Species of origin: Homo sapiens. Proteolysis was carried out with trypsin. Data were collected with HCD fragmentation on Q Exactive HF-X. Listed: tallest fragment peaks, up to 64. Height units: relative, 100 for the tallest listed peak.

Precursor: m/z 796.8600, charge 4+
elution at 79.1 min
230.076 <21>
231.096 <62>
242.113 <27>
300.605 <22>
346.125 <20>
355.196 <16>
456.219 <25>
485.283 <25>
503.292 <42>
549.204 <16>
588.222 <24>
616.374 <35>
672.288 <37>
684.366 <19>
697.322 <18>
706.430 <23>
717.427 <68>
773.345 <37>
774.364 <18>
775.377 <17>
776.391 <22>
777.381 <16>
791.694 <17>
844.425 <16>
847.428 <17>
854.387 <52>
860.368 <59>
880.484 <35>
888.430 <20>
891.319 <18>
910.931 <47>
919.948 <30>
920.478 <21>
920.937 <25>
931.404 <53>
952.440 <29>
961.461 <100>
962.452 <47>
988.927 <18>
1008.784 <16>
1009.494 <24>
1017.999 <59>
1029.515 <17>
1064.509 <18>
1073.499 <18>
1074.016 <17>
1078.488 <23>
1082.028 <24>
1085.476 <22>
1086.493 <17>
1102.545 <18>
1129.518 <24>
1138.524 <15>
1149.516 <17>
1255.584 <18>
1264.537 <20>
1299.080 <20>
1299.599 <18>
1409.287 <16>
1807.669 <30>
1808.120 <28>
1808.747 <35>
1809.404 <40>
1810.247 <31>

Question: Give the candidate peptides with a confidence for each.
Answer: TEDNQSSEMQLTIDSLKDAFASTSEGHDK - 99%

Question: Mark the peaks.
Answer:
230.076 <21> [int(DN)]
231.096 <62> [b2]
242.113 <27> [unknown]
300.605 <22> [unknown]
346.125 <20> [b3]
355.196 <16> [unknown]
456.219 <25> [y4]
485.283 <25> [unknown]
503.292 <42> [unknown]
549.204 <16> [unknown]
588.222 <24> [b5]
616.374 <35> [unknown]
672.288 <37> [y6]
684.366 <19> [unknown]
697.322 <18> [unknown]
706.430 <23> [unknown]
717.427 <68> [unknown]
773.345 <37> [y7]
774.364 <18> [unknown]
775.377 <17> [unknown]
776.391 <22> [unknown]
777.381 <16> [unknown]
791.694 <17> [unknown]
844.425 <16> [unknown]
847.428 <17> [unknown]
854.387 <52> [y16(2+)]
860.368 <59> [y8]
880.484 <35> [unknown]
888.430 <20> [unknown]
891.319 <18> [b8]
910.931 <47> [y17(2+)]
919.948 <30> [unknown]
920.478 <21> [unknown]
920.937 <25> [unknown]
931.404 <53> [y9]
952.440 <29> [b17-17(2+)]
961.461 <100> [y18(2+)]
962.452 <47> [unknown]
988.927 <18> [unknown]
1008.784 <16> [unknown]
1009.494 <24> [y19-17(2+)]
1017.999 <59> [y19(2+)]
1029.515 <17> [unknown]
1064.509 <18> [unknown]
1073.499 <18> [y20-17(2+)]
1074.016 <17> [unknown]
1078.488 <23> [y10]
1082.028 <24> [y20(2+)]
1085.476 <22> [unknown]
1086.493 <17> [unknown]
1102.545 <18> [unknown]
1129.518 <24> [unknown]
1138.524 <15> [y21-18(2+)]
1149.516 <17> [y11]
1255.584 <18> [y23(2+)]
1264.537 <20> [y12]
1299.080 <20> [y24(2+)]
1299.599 <18> [unknown]
1409.287 <16> [unknown]
1807.669 <30> [unknown]
1808.120 <28> [unknown]
1808.747 <35> [unknown]
1809.404 <40> [unknown]
1810.247 <31> [unknown]

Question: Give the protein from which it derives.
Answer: Soluble lamin-associated protein of 75 kDa (FAM169A, Q9Y6X4), residues 293 to 321.

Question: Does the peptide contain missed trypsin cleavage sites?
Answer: 1, on the C-terminal side of K17.

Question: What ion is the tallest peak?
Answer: m/z 961.461 represents y18(2+), namely the last 18 residues (TIDSLKDAFASTSEGHDK), charge 2+.